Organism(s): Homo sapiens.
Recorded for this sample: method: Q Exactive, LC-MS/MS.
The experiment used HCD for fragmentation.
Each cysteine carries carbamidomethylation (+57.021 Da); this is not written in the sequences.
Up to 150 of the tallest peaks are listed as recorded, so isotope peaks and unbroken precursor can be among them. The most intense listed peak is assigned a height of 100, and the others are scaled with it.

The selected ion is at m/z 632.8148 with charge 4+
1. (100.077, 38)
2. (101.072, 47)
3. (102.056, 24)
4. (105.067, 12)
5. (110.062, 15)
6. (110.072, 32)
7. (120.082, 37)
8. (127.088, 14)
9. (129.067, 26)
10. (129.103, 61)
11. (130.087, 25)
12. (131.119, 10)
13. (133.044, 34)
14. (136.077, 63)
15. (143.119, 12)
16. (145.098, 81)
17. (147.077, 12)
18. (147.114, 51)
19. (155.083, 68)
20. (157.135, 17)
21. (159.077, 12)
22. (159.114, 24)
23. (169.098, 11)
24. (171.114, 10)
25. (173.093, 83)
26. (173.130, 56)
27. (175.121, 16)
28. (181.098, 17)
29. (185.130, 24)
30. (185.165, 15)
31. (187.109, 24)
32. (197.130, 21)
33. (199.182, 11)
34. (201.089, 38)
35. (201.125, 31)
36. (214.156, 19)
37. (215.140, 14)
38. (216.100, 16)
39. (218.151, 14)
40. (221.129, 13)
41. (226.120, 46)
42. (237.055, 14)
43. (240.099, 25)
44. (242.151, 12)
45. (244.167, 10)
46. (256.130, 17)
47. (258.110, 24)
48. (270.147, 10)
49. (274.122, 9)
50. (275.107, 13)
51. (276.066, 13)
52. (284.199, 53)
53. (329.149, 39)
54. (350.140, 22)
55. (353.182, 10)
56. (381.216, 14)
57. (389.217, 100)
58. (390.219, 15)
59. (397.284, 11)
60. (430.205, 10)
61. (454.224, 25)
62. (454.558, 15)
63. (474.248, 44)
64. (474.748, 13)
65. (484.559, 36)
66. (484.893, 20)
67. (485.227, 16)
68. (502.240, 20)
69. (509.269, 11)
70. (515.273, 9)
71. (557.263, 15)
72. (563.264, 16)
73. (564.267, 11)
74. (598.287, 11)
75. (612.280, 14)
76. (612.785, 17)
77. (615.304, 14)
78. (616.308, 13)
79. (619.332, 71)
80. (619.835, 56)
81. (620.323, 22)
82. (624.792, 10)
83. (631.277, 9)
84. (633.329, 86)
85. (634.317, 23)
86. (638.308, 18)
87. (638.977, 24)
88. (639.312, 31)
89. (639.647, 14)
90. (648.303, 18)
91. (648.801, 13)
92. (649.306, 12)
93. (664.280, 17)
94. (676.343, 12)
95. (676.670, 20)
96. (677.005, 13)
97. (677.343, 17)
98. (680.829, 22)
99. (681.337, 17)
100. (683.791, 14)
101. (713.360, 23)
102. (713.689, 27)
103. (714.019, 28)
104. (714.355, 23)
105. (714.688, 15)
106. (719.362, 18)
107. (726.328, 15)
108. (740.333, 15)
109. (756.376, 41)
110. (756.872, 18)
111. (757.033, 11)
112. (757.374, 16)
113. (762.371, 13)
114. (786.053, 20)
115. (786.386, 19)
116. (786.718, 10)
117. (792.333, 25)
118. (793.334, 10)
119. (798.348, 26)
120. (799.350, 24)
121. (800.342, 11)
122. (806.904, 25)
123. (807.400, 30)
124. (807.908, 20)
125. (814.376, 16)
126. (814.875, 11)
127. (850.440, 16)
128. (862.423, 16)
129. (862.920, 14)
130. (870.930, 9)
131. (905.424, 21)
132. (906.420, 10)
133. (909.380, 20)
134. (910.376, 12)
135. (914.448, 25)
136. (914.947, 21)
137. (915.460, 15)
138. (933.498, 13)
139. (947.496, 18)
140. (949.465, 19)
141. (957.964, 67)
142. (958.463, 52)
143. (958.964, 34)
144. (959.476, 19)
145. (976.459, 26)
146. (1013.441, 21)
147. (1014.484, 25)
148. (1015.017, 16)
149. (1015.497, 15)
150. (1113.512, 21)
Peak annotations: Q immonium 101.072; E immonium 102.056; H immonium 110.072; C(cam) immonium 133.044; a_2 145.098; b_2-18 155.083; b_2 173.093; b_3-18 226.120; internal AEQ 329.149; y_3 389.217; y_3+i 390.219; y_9(2+) 557.263; y_10-17(2+) 598.287; y_17(3+) 638.977; y_17(3+)+i 639.312; y_17(3+)+2i 639.647; y_5 664.280; y_18(3+) 676.670; y_18(3+)+i 677.005; y_18(3+)+2i 677.343; y_19(3+) 719.362; y_13(2+) 756.376; y_13(2+)+i 756.872; y_13(2+)+2i 757.374; y_20(3+) 762.371; y_21(3+) 786.053; y_21(3+)+i 786.386; y_21(3+)+2i 786.718; y_6 792.333; y_6+i 793.334; y_14(2+) 806.904; y_14(2+)+i 807.400; y_14(2+)+2i 807.908; y_15-17(2+) 862.423; y_15-17(2+)+i 862.920; y_15(2+) 870.930; y_7 905.424; y_7+i 906.420; y_16(2+) 914.448; y_16(2+)+i 914.947; y_17-17(2+) 949.465; y_17(2+) 957.964; y_17(2+)+i 958.463; y_17(2+)+2i 958.964; y_8 976.459; y_9 1113.512
Candidates, best first:
1) ATAEQISSQTGNKVHAIQCDVRD (99%)
Modifications: only the fixed ones | Chemical formula: C102H170N34O39S | Calculated mass: 2527.2085 Da | Precursor error: +8.5 ppm | Share of listed intensity explained: 38% | Cleavages seen: 15 of 22 | Protein match: 2,4-dienoyl-CoA reductase [(3E)-enoyl-CoA-producing], mitochondrial (DECR1, Q16698) | Protein's organism: Homo sapiens | Measured neutral mass: 2527.230 Da